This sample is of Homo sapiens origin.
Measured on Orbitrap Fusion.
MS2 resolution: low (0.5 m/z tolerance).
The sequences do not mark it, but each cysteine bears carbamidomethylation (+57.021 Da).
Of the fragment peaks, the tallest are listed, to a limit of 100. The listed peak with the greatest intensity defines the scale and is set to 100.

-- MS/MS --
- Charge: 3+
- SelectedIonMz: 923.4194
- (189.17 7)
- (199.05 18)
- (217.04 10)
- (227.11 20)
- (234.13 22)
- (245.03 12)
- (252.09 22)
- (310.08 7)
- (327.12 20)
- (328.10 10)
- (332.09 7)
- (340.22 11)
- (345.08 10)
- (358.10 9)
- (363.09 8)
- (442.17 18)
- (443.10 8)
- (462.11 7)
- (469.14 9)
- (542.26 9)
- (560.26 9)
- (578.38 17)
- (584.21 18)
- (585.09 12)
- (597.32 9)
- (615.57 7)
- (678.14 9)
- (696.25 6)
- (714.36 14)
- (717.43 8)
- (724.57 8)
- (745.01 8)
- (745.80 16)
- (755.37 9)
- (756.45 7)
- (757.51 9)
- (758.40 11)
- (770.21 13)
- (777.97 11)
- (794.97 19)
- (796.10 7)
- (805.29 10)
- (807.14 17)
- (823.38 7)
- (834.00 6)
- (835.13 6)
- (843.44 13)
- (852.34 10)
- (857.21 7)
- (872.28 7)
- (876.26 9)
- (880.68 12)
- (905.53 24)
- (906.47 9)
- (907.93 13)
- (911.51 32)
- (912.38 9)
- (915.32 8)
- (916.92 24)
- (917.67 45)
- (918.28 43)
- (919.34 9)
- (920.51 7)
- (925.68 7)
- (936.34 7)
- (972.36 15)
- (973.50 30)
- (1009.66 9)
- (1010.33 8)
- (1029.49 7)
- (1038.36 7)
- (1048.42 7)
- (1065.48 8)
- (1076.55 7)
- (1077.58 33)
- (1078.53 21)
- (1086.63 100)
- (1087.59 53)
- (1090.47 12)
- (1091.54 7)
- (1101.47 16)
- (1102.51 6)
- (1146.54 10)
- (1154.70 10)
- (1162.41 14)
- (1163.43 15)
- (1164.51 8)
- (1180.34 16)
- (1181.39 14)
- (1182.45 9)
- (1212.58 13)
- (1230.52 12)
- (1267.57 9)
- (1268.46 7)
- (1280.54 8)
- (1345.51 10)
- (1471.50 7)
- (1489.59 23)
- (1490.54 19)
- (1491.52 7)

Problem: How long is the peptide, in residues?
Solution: 24 residues in total.

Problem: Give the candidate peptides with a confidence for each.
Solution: ESEDK[Label:13C(6)15N(2)]PEIEDVGSDEEEEK[Label:13C(6)15N(2)]K[Label:13C(6)15N(2)]DGDK[Label:13C(6)15N(2)]
Certainty: very strong, 99%

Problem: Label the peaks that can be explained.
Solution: 327.12 -> y3 +GDK[Label:13C(6)15N(2)] | 442.17 -> y4 +D | 578.38 -> y5 +K[Label:13C(6)15N(2)] | 714.36 -> y6 +K[Label:13C(6)15N(2)] | 843.44 -> y7 +E | 972.36 -> y8 +E | 1101.47 -> y9 +E | 1230.52 -> y10 +E | 1345.51 -> y11 +D | 1489.59 -> y13 +GS | 745.80 -> y13++ | 794.97 -> y14++ +V | 852.34 -> y15++ +D | 916.92 -> y16++ +E | 973.50 -> y17++ +I | 1086.63 -> y19++ +PE | 1154.70 -> y20++ +K[Label:13C(6)15N(2)] | 880.68 -> y23+++ +SED | 217.04 -> b2 +ES | 597.32 -> b5 +EDK[Label:13C(6)15N(2)] | 823.38 -> b7 +PE | 936.34 -> b8 +I | 1065.48 -> b9 +E | 1180.34 -> b10 +D | 252.09 -> y2-H2O | 310.08 -> y3-NH3 | 560.26 -> y5-H2O | 1077.58 -> y19-H2O++ | 1267.57 -> y22-H2O++ | 199.05 -> b2-H2O | 805.29 -> b7-H2O | 918.28 -> b8-H2O | 1048.42 -> b9-NH3 | 1162.41 -> b10-H2O | 1163.43 -> b10-NH3 | 189.17 -> a2 | 917.67 -> precursor-H2O+++ | 1102.51 -> y9 isotope | 1164.51 -> b10-NH3 isotope | 1181.39 -> b10 isotope | 1490.54 -> y13 isotope

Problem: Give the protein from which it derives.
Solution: Heat shock protein HSP 90-alpha (HSP90AA1, P07900), residues 251 to 274.

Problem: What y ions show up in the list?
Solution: y3, y4, y5, y6, y7, y8, y9, y10, y11, y13, y14, y15, y16, y17, y19, y20 and y23.

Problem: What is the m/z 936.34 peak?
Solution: You are looking at b8 at m/z 936.34, which corresponds to the first 8 residues (ESEDKPEI), charge 1+.

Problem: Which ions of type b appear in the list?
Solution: b2, b5, b7, b8, b9 and b10.